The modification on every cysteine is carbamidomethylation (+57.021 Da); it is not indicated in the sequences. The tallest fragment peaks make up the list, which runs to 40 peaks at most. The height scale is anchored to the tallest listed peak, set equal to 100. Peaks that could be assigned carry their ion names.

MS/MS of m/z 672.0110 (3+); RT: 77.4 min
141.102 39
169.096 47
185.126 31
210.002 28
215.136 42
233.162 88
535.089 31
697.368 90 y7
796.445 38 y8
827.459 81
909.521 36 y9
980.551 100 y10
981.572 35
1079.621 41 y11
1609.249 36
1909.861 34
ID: MGFNDQEIVALVGAHSLGR (very likely)
Mods: none; Chemical formula: C87H140N26O27S; Calculated monoisotopic mass: 2013.0102 Da; Mass error: +0.5 ppm; Explained intensity: 38%; Bonds covered: 5 of 18; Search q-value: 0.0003; Source protein: Peroxidase (ASPBRDRAFT_179180, A0A1L9UHG4); Location: 236-254

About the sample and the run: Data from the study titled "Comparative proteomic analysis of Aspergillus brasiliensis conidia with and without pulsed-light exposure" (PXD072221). Sample organism: Aspergillus brasiliensis CBS 101740. The sample: strain: CBS 101740; material: conidia; treatment: untreated control; dose: 0 J/cm2. Digestion protease: trypsin. Data acquired on Q Exactive HF.